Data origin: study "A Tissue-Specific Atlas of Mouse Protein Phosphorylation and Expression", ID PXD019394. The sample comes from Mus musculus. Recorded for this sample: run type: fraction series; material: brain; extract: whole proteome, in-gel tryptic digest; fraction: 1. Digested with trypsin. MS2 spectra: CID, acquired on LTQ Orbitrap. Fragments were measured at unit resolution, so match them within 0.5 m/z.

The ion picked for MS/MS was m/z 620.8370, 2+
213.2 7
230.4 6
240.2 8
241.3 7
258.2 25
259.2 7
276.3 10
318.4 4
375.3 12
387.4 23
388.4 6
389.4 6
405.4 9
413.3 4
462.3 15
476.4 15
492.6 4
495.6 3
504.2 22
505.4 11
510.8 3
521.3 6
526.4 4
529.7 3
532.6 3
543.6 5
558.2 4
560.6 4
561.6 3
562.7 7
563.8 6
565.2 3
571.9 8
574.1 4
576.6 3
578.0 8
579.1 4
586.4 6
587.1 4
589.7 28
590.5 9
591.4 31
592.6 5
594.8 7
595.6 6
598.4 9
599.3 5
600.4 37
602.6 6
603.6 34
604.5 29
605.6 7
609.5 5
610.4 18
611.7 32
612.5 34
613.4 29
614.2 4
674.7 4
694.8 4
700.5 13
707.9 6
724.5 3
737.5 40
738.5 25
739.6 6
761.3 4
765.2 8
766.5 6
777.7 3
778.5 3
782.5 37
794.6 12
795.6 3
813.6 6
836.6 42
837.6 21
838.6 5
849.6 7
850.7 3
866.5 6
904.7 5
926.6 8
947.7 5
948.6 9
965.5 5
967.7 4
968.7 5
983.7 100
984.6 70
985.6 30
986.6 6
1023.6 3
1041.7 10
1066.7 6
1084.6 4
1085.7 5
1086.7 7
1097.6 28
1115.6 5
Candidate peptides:
1) (+57.02)-VTFVNFTVTR | 80%
Annotation:
276.3 y2
375.3 y3
476.4 y4
737.5 y6
836.6 y7
983.7 y8
1084.6 y9
258.2 b2
405.4 b3
504.2 b4
866.5 b7
240.2 b2-H2O
387.4 b3-H2O
600.4 b5-H2O
948.6 b8-NH3
611.7 precursor-H2O(2+)
388.4 b3-H2O 13C
738.5 y6 13C
837.6 y7 13C
984.6 y8 13C